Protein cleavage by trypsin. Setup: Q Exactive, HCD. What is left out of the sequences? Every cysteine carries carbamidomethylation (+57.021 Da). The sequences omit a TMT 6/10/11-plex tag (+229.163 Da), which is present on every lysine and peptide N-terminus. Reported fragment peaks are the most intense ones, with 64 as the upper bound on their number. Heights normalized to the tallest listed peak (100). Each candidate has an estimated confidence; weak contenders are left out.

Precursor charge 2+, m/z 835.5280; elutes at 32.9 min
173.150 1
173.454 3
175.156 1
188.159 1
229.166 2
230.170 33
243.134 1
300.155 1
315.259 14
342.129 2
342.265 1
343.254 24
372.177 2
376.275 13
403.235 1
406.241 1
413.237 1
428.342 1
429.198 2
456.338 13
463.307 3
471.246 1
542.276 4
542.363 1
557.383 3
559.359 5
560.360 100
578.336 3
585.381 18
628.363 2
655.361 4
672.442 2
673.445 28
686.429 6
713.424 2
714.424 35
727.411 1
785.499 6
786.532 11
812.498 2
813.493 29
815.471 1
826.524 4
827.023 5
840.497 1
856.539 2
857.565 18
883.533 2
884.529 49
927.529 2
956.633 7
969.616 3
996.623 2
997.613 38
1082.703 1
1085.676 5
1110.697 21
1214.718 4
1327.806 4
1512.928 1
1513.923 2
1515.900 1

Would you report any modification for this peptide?
Nope.

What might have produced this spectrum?
#1 ILEEVAIIPSK (prob. 0.99)

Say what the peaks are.
230.170 intact tag, 243.134 int(LE), 300.155 int(EVA), 315.259 a1, 343.254 b1, 372.177 int(LEE), 376.275 y1, 413.237 int(EVAI), 428.342 a2, 429.198 int(EEVA), 456.338 b2, 463.307 y2, 471.246 int(LEEV), 557.383 a3, 560.360 y3, 585.381 b3, 673.445 y4, 686.429 a4, 714.424 b4, 785.499 a5, 786.532 y5, 813.493 b5, 826.524 parent-H2O++, 827.023 parent-NH3++, 856.539 a6, 857.565 y6, 884.529 b6, 956.633 y7, 969.616 a7, 997.613 b7, 1082.703 a8, 1085.676 y8, 1110.697 b8, 1214.718 y9, 1327.806 y10

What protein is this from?
Small ribosomal subunit protein eS17z (RPS17A, P49205), residues 34 to 44; the same sequence is also encoded elsewhere (other genes: 3).

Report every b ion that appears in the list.
b1, b2, b3, b4, b5, b6, b7 and b8.